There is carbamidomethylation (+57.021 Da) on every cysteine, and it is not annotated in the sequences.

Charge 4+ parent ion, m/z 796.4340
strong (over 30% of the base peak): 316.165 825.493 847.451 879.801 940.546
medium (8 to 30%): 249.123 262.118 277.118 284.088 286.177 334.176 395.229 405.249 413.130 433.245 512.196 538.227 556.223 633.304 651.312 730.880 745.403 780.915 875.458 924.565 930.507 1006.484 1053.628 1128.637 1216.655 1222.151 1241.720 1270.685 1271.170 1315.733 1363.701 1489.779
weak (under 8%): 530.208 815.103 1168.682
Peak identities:
m/z 286.177: int(SVV)
m/z 316.165: b_3-H2O
m/z 334.176: b_3
m/z 405.249: a_4
m/z 433.245: b_4
m/z 745.403: y_14-NH3^2
m/z 815.103: y_23^3
m/z 847.451: y_24^3
m/z 879.801: y_25^3
m/z 1128.637: y_10
m/z 1222.151: y_23^2
m/z 1241.720: y_11
m/z 1270.685: y_24^2
Peptide matches:
* FSVVIPPPNVTGSLHMGHALNATLQDVIVR, probability 0.60
Observed mass: 3181.707 Da

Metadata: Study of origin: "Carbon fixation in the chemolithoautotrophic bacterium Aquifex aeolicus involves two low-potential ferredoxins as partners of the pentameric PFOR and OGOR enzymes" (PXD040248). The sample was prepared from Aquifex aeolicus. Sample conditions: strain: VF5; material: cells; medium: SME mineral medium with thiosulfate under H2/CO2; time: late exponential phase; extract: total protein extract (5% SDS), S-Trap digestion. The digestion used trypsin. Acquisition: HCD on Q Exactive.